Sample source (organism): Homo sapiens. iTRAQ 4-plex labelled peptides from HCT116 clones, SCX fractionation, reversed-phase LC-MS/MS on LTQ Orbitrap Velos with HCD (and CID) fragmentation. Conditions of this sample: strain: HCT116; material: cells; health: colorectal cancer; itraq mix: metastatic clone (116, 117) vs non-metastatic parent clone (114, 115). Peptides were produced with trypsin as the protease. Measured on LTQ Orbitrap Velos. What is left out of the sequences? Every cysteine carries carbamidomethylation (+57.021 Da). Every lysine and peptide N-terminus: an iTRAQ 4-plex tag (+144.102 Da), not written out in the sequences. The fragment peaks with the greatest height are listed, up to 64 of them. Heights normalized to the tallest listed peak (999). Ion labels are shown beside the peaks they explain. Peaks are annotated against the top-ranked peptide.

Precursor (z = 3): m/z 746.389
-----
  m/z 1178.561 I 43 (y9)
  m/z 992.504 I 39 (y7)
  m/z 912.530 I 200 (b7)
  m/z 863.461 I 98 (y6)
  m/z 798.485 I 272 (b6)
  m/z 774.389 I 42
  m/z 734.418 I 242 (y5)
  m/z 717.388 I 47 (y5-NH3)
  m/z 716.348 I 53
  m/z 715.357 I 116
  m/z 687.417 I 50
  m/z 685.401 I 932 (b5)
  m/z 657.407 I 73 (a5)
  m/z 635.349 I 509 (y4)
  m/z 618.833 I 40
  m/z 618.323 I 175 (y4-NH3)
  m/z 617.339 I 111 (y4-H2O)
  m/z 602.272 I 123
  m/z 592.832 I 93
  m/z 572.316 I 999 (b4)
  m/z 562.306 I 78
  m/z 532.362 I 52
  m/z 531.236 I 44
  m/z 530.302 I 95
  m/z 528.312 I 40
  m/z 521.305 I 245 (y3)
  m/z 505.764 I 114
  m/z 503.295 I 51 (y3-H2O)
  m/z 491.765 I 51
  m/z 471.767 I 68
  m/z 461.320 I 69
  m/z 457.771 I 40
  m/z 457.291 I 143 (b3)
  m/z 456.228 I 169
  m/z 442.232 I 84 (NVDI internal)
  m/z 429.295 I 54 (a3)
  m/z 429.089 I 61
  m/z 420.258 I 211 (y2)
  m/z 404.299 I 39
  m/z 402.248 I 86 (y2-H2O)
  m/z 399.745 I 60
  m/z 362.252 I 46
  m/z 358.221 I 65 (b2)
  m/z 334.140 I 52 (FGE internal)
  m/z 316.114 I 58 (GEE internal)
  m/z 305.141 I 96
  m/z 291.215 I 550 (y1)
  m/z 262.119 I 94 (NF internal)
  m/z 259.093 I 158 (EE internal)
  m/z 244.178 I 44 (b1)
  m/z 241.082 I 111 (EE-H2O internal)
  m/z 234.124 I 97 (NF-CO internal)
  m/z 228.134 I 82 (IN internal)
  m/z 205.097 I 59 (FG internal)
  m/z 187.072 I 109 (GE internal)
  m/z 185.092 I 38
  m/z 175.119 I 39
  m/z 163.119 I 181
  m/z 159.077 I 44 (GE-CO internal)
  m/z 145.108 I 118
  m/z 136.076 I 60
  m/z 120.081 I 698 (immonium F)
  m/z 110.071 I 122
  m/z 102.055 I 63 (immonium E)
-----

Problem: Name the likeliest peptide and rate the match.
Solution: VNVDIINFGEEEVNTEK
How sure: 0.99